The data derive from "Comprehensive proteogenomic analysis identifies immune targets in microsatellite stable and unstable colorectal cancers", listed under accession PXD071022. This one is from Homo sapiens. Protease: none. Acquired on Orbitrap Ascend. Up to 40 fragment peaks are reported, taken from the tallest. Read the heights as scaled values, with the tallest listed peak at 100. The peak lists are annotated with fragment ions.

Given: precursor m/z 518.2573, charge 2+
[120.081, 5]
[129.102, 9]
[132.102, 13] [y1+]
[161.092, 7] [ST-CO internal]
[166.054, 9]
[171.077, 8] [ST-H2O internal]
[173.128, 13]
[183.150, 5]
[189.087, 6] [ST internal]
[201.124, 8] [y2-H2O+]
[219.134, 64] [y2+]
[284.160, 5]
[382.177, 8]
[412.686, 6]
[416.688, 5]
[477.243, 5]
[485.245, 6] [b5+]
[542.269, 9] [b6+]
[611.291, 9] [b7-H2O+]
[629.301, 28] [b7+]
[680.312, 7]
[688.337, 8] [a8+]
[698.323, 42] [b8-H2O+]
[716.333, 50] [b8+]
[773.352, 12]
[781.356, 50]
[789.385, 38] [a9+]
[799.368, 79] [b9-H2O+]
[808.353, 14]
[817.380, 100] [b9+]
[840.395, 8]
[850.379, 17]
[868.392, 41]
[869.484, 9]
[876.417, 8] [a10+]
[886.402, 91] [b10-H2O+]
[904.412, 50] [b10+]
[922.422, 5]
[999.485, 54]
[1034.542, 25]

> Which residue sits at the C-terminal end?
Leucine or isoleucine, L/I.

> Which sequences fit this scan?
SPRGSGSSTSL, confident, 99%

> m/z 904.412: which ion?
m/z 904.412 corresponds to b10+, i.e. the first 10 residues (SPRGSGSSTS), charge 1+.

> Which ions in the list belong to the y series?
y1 and y2.